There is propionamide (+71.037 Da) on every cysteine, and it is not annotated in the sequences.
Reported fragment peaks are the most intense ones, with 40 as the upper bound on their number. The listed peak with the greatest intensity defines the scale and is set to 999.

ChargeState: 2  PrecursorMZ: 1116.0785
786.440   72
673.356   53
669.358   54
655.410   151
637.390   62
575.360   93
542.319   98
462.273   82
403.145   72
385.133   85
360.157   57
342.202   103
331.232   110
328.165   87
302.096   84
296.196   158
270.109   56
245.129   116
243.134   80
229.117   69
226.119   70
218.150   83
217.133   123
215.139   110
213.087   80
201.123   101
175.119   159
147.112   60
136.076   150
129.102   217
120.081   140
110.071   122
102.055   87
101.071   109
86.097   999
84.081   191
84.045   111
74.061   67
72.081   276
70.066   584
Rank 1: DGETLEELM(ox)KLSPEELLLR
Chance of being right: 60%
Next best: anything else (confidence 40%)
Precursor neutral mass: 2230.142 Da
Ions assigned: imm P (70.066) | imm T (74.061) | imm E-H2O (84.045) | imm K-NH3 (84.081) | imm L/I (86.097) | imm E (102.055) | y1 (175.119) | b3 (302.096) | b4-H2O (385.133) | b4 (403.145)

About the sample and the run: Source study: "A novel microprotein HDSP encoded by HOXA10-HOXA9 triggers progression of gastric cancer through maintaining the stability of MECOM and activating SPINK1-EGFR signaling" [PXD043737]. The sample originates from Homo sapiens. Digestion of the proteins employed trypsin. Acquired on Q Exactive HF with HCD.